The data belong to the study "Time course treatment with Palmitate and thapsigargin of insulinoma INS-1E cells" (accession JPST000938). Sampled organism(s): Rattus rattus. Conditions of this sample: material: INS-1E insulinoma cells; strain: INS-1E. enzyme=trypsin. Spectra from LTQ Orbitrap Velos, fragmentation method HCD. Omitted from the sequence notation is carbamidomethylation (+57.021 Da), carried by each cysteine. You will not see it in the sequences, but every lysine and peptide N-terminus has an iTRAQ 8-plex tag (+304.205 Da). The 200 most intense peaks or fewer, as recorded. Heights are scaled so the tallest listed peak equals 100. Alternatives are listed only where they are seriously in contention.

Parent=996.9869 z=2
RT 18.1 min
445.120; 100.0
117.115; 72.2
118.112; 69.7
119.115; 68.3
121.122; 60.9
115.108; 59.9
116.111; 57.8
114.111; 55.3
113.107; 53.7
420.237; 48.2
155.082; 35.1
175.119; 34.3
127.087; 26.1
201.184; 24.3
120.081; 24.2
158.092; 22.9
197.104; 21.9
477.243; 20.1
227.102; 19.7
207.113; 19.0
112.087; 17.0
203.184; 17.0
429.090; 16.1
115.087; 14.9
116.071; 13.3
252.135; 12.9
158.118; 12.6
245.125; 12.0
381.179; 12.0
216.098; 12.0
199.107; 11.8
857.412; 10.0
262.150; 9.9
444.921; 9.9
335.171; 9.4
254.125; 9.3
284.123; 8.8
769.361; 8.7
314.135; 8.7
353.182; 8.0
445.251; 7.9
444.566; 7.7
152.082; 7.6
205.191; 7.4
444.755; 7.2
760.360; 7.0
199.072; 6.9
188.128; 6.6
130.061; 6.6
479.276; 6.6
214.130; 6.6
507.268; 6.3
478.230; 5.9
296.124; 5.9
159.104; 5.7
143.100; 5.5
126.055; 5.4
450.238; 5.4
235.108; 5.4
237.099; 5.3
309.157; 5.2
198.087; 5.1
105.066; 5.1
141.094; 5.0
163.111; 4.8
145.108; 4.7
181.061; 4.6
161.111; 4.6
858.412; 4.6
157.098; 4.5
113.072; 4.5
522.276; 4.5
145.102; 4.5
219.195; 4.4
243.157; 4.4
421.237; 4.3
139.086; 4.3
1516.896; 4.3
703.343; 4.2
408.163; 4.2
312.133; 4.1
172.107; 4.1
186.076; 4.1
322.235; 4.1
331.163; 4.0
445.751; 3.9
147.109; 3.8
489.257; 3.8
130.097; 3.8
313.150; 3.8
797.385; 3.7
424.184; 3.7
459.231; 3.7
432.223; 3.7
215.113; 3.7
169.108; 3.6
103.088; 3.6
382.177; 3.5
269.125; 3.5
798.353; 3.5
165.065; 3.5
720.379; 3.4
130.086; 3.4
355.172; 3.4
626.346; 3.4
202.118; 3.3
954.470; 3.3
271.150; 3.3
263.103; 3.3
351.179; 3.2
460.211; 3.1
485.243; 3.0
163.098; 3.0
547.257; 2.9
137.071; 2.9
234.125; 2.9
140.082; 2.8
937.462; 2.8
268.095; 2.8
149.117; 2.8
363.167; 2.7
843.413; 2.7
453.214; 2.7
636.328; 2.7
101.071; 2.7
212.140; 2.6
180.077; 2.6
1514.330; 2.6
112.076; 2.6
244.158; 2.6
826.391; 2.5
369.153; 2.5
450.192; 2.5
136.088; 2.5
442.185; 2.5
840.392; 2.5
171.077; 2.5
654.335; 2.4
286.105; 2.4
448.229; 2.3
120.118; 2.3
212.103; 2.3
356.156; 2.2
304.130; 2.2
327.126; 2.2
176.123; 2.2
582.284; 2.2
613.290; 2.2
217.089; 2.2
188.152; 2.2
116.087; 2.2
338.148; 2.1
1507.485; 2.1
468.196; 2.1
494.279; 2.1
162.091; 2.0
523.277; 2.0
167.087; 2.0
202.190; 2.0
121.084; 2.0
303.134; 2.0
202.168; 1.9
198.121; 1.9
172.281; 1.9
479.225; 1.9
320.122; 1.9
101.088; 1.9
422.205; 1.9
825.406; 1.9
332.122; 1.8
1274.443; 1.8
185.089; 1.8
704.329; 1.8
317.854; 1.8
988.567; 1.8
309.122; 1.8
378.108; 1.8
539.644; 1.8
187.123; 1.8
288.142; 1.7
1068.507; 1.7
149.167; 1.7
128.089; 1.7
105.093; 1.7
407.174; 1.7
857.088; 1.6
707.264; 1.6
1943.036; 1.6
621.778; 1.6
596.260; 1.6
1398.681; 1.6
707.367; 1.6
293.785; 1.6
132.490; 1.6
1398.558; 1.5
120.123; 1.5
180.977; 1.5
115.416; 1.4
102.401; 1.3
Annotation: 175.119: y1 +R | 262.150: y2 +S | 477.243: y4 +SQ | 703.343: y6 +PE | 760.360: y7 +G | 857.412: y8 +P | 954.470: y9 +P | 420.237: b1 +D | 507.268: b2 +S | 654.335: b3 +F | 769.361: b4 +D | 826.391: b5 +G | 158.092: y1-NH3 | 245.125: y2-NH3 | 459.231: y4-H2O | 460.211: y4-NH3 | 840.392: y8-NH3 | 937.462: y9-NH3 | 489.257: b2-H2O | 636.328: b3-H2O | 479.276: a2 | 626.346: a3 | 252.135: int(GPP) | 271.150: int(GRG) | 284.123: int(GPE) | 296.124: int(PES-H2O) | 303.134: int(SQS) | 309.157: int(GPPG) | 314.135: int(PES) | 320.122: int(FDG) | 381.179: int(PGPE) | 478.230: int(PPGPE) | 596.260: int(PGPESQ) | 101.071: Imm-Q | 112.087: Imm-R-NH3 | 113.107: tag reporter | 114.111: tag reporter | 115.108: tag reporter | 116.111: tag reporter | 117.115: tag reporter | 118.112: tag reporter | 119.115: tag reporter | 120.118: tag reporter | 120.123: tag reporter | 121.122: tag reporter | 176.123: y1 M+1 | 382.177: int(PGPE) M+1 | 421.237: b1 M+1 | 479.225: int(PPGPE) M+1 | 858.412: y8 M+1
Possible peptides: {"DSFDGRGPPGPESQSR": "high"}
PTMs: only the fixed ones; Calculated monoisotopic mass: 1991.9604 Da; Cleavages seen: 12 of 15; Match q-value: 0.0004; Protein match: Nuclear receptor coactivator 5 (Ncoa5, A0A8I6AHM9); Residues whose order the peaks leave open: R6-G7, P11-E12, S13-Q14